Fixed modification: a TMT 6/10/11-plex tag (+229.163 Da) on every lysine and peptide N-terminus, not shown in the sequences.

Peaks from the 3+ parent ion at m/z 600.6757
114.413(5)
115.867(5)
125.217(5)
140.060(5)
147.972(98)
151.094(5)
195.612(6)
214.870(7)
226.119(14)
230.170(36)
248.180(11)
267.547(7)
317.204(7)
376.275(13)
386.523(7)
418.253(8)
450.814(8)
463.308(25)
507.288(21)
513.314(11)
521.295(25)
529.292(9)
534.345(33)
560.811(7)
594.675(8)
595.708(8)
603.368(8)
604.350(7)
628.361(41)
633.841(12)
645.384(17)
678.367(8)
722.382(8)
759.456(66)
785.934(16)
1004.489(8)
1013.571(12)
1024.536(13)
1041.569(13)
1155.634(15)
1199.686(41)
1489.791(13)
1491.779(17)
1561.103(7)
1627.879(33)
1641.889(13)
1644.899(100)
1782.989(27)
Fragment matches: 230.170 cleaved tag; 317.204 b1; 376.275 y1; 418.253 b2; 463.308 y2; 521.295 b8 2+; 534.345 y3; 560.811 b9-H2O 2+; 594.675 precursor-H2O 3+; 628.361 b4-NH3; 633.841 b10 2+; 645.384 b4; 759.456 y5; 1013.571 a8; 1024.536 b8-NH3; 1041.569 b8; 1155.634 y9
Ranking: {"STARPNGQPQASK": "very strong"}
Modifications: only the fixed ones
Formula: C70[13C]8H132N22[15N]2O24
Share of listed intensity explained: 39%
Backbone bonds with an ion: 7 of 12
Source protein: small monomeric GTPase (RAB5B, A0A8I3RUF5)
Position in protein: 5-17

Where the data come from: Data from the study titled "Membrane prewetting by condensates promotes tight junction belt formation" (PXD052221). The sample was obtained from Canis lupus familiaris. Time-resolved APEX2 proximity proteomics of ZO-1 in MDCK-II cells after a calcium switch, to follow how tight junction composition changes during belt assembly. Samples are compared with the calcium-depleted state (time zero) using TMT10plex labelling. Sample conditions: strain: MDCK-II. Digestion: trypsin. The data come from Orbitrap Fusion Lumos.